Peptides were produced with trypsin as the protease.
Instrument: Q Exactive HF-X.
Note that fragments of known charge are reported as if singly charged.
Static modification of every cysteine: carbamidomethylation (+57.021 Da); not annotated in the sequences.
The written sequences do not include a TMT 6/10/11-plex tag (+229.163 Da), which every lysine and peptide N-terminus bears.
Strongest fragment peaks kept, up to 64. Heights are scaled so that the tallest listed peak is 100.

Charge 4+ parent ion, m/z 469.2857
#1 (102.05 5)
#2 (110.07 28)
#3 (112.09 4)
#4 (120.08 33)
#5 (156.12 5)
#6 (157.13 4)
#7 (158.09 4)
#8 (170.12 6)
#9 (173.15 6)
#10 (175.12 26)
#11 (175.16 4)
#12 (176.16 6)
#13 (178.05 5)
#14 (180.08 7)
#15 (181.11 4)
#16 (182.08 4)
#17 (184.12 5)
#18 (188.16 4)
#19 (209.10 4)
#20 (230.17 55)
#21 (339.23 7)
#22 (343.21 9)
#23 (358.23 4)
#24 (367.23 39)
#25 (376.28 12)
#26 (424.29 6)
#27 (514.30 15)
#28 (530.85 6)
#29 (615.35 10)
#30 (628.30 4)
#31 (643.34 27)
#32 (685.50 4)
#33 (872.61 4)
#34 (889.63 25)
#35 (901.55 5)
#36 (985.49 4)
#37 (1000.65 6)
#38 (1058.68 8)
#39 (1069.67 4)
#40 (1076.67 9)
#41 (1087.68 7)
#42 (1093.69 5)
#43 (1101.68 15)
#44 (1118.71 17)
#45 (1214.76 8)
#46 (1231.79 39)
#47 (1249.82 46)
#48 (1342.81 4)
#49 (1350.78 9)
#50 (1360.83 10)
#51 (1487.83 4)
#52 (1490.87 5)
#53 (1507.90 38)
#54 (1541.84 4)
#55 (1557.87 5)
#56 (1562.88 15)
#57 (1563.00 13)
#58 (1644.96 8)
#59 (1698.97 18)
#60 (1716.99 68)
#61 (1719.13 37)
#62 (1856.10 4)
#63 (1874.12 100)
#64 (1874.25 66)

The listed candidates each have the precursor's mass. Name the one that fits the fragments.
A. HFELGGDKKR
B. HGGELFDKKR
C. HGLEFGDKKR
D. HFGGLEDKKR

Option A, HFELGGDKKR. A count of matched b and y ions gives 11 for A, 6 for B, 6 for C and 8 for D.

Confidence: 99%
Annotated peaks:
175.12  y1
889.63  y3
1118.71  y6
1231.79  y7
1360.83  y8
1507.90  y9
367.23  b1
184.12  b1²⁺
514.30  b2
643.34  b3
985.49  b7
158.09  y1-NH3
872.61  y3-NH3
1101.68  y6-NH3
1214.76  y7-NH3
1342.81  y8-H2O
1490.87  y9-NH3
339.23  a1
615.35  a3
1874.12  parent
102.05  imm. E
110.07  imm. H
112.09  imm. R-NH3
120.08  imm. F
230.17  whole tag